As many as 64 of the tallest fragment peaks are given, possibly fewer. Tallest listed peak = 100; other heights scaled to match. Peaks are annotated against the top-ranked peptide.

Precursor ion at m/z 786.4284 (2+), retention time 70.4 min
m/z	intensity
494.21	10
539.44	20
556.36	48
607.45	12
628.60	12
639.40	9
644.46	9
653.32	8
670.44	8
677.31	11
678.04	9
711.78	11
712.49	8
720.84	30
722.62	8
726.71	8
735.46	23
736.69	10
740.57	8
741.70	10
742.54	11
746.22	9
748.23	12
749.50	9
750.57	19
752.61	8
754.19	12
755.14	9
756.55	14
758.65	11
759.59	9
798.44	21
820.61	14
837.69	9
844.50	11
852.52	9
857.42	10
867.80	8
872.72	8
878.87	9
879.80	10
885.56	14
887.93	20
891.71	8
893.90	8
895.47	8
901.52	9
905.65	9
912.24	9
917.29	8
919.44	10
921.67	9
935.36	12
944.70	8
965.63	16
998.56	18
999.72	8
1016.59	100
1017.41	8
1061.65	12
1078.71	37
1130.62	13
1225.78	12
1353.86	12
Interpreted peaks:
| m/z | ion |
|---|---|
| 607.45 | y5 |
| 735.46 | y6 +Q |
| 919.44 | y8 +PS |
| 1016.59 | y9 +P |
| 1130.62 | y10 +N |
| 556.36 | b5 |
| 653.32 | b6 +P |
| 750.57 | b7 +P |
| 837.69 | b8 +S |
| 965.63 | b9 +Q |
| 1078.71 | b10 +I |
| 1225.78 | b11 +F |
| 1353.86 | b12 +Q |
| 539.44 | b5-NH3 |
| 820.61 | b8-NH3 |
| 1061.65 | b10-NH3 |
| 722.62 | a7 |
| 1017.41 | y9 iso1 |
Rank 1: LLSQNPPSQIFQSL
Chance of being right: 99%
Mods: none
Calculated mass: 1570.8355 Da
Precursor error: +4.3 ppm
Matched intensity: 44%
Backbone bonds with an ion: 9 of 13

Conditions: Species in the dataset: Mus musculus and Rattus norvegicus. The sample: material: brain membrane fraction; treatment: affinity purification with anti-NRX1-3; method: Orbitrap Elite, CID top10. Protease used: trypsin. The method of fragmentation was CID. The fragment scans are low resolution (about ±0.5 m/z).